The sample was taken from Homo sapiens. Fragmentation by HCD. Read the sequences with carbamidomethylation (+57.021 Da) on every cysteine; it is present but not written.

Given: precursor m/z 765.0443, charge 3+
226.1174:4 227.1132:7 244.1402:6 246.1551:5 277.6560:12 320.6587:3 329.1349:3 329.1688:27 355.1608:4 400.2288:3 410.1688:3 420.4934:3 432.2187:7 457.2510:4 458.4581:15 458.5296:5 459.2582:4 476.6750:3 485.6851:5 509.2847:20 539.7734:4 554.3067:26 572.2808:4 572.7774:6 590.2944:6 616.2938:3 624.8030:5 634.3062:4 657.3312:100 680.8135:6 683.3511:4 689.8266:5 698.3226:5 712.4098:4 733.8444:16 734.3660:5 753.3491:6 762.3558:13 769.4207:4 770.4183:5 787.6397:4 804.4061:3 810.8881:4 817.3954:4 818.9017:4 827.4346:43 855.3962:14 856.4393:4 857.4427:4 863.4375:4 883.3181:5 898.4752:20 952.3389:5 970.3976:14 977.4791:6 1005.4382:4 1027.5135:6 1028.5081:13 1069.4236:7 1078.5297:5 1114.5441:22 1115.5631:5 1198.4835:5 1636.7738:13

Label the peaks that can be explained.
226.1174 -> int. PQ; 227.1132 -> b2-NH3; 244.1402 -> b2; 246.1551 -> y2; 320.6587 -> y6-NH3++; 329.1688 -> y6++; 355.1608 -> int. PQE; 432.2187 -> y4; 509.2847 -> b5; 539.7734 -> b10++; 590.2944 -> b11++; 624.8030 -> b12-H2O++; 657.3312 -> y6; 689.8266 -> b13-NH3++; 698.3226 -> b13++; 733.8444 -> b14++; 753.3491 -> b15-H2O++; 762.3558 -> b15++; 770.4183 -> y7; 818.9017 -> b16++; 827.4346 -> y8; 863.4375 -> b8; 898.4752 -> y9; 977.4791 -> b9; 1027.5135 -> y10; 1078.5297 -> b10; 1114.5441 -> y11; 1636.7738 -> b16

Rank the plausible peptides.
{"SRPPAPQENTTSEAGLPQGEAR": "99%"}

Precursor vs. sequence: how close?
Calculated m/z: 765.0438; error: +0.7 ppm.

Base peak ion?
You are looking at y6 at m/z 657.3312, which corresponds to the last 6 residues (PQGEAR), charge 1+.

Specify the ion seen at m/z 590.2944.
The peak at m/z 590.2944 is b11++: the first 11 residues (SRPPAPQENTT), charge 2+.